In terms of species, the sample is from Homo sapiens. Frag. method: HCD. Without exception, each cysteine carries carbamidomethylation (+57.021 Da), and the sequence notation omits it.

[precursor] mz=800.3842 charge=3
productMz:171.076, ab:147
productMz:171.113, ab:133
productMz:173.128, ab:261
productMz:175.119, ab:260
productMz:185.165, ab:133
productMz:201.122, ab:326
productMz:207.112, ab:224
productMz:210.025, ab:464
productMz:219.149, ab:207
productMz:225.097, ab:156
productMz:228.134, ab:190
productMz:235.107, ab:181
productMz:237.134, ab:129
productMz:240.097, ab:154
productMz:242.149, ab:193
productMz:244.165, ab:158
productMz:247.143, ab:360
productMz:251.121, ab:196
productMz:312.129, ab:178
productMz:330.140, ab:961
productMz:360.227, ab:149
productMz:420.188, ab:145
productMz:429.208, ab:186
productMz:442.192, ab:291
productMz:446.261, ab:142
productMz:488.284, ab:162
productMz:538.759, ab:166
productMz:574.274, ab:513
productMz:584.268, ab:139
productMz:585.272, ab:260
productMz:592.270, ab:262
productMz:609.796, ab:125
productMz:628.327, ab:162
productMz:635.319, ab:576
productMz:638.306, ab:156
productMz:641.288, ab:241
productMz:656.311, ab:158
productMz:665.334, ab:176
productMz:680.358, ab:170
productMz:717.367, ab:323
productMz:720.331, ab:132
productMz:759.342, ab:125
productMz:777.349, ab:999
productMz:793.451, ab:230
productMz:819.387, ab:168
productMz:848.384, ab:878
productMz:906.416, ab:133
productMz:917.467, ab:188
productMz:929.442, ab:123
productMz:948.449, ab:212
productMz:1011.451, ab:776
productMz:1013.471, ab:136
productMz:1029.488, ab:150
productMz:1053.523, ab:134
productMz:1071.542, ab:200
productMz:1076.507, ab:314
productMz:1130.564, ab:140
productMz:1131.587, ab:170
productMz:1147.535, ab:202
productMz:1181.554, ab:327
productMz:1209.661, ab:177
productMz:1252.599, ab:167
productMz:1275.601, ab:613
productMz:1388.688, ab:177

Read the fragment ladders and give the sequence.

The neutral mass of the precursor (m/z 800.3842, 3+) is 2398.131 Da.

Take water plus a proton (19.018) as the start and read the y series from the C-terminus:
y 330.140: +311.122 = a gap that this step does not resolve
y 429.208: +99.068 = V
y 592.270: +163.062 = Y
y 720.331: +128.061 = Q
y 777.349: +57.018 = G
y 848.384: +71.035 = A
y 1011.451: +163.067 = Y
y 1181.554: +170.103 = perhaps A + V, or G + L/I (order unknown)
y 1252.599: +71.045 = A
Step from the last y ion to MH+: 1146.54 = a gap that this step does not resolve

From a start of one proton (1.007), the b ions read from the N-terminal end:
b2 247.143: +246.136 = perhaps F + V (order unknown)
b3 360.227: +113.084 = L/I
b4 488.284: +128.057 = Q
b5 635.319: +147.035 = M(+15.99)
b 948.449: +313.130 = a gap that this step does not resolve
b 1076.507: +128.058 = Q
b 1147.535: +71.028 = A
b 1275.601: +128.066 = perhaps Q, or A + G (order unknown)
b 1388.688: +113.087 = L/I

From b 1275.601, y 1181.554 and the neutral mass: 57.01 = G

From these steps alone: {246.136}LQM(ox){313.130}QAAGLYAGQYV{311.122}. Leu and Ile weigh the same, so both are written L.

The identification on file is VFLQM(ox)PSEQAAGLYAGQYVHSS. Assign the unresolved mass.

- VF: calculated 246.137, observed 246.136
- PSE: calculated 313.127, observed 313.130
- HSS: calculated 311.123, observed 311.122
Whole peptide: calculated 2398.126 Da, measured 2398.131.

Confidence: 99%
Fragment matches: 171.113 = internal GL, 207.112 = internal YA-CO, 219.149 = a2, 225.097 = internal HS, 235.107 = internal YA, 237.134 = internal VH, 242.149 = internal LQ, 247.143 = b2, 312.129 = y3-H2O, 330.140 = y3, 360.227 = b3, 420.188 = internal YAGQ, 429.208 = y4, 442.192 = internal PSEQ, 488.284 = b4, 584.268 = internal PSEQAA, 592.270 = y5, 635.319 = b5, 720.331 = y6, 759.342 = y7-H2O, 777.349 = y7, 848.384 = y8, 948.449 = b8, 1011.451 = y9, 1076.507 = b9, 1147.535 = b10, 1181.554 = y11, 1252.599 = y12, 1275.601 = b12, 1388.688 = b13